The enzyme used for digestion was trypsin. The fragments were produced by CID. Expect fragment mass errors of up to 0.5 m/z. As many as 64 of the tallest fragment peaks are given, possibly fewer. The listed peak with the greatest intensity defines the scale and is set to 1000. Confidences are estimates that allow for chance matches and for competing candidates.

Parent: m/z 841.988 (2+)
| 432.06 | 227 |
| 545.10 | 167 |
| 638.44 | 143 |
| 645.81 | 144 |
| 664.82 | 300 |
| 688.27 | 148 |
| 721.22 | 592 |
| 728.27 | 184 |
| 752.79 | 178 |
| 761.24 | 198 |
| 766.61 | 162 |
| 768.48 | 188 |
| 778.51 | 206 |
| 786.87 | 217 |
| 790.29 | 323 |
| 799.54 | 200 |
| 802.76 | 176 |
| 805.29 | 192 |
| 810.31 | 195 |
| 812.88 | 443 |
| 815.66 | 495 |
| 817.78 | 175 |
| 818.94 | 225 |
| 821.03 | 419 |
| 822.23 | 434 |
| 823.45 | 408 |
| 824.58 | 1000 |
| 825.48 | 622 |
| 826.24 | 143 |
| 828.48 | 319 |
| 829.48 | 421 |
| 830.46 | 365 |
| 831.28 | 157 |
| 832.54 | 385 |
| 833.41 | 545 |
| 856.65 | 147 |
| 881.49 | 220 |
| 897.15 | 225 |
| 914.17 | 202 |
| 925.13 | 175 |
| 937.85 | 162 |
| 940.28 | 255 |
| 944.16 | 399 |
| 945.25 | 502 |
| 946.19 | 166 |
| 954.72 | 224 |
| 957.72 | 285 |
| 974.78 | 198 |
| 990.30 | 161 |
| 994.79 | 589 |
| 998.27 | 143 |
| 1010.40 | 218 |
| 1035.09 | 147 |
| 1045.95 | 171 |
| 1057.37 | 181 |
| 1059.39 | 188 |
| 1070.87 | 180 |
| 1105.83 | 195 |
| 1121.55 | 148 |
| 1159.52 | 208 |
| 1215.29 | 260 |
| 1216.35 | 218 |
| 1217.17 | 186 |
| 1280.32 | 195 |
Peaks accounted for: y4 (432.06), y5 +L (545.10), y9 (944.16), y10 +I (1057.37), y12 +GT (1215.29), y13++ +I (664.82), b7-H2O or y14++ (721.22), precursor-H2O++ (832.54), y12 isotope (1216.35)
Putative peptide: QLLIGTIGDQVLGLDK
Conf.: 0.90
Chemical formula: C75H131N19O24; Theoretical neutral mass: 1681.9614 Da; Cleavages seen: 6 of 15; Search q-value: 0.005; Observed mass: 1681.961 Da; Order not fixed by the main ion series: Q1-L3, G5-T6, G8-V11, G13-K16